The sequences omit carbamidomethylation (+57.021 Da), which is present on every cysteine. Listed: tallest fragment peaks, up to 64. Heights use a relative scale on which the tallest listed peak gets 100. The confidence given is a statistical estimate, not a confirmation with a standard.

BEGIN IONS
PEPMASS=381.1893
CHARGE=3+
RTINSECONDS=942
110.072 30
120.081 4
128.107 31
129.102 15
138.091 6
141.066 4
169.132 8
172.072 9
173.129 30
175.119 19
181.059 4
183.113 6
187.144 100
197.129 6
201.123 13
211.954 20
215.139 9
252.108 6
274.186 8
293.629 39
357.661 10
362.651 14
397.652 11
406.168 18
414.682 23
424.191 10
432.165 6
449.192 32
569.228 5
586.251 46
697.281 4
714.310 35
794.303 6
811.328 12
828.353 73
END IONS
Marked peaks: int. TI-CO = 187.144 | y7 = 828.353 | y4 = 586.251 | y4++ = 293.629 | y6 = 714.310 | y3 = 449.192 | a2 = 173.129 | imm. H = 110.072 | y7++ = 414.682 | y1 = 175.119 | y7-NH3++ = 406.168 | b2 = 201.123 | y7-NH3 = 811.328 | y6++ = 357.661 | int. NG = 172.072 | int. TI = 215.139 | b2-H2O = 183.113 | y3-NH3 = 432.165 | int. HN = 252.108 | int. TI-H2O = 197.129 | y4-NH3 = 569.228 | y6-NH3 = 697.281
Peptide candidates:
* VTINGAHNCR, 99%
Calculated monoisotopic mass: 1140.5458 Da | Mass error: +0.2 ppm | Backbone bonds with an ion: 6 of 9 | Source protein: Nucleoid-associated protein YbaB (ybaB, P0A8B7) | Residues: 44-53 | Taxon: Escherichia coli | Neutral mass: 1140.546 Da

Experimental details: Digestion enzyme: trypsin. Data were collected on Q Exactive HF.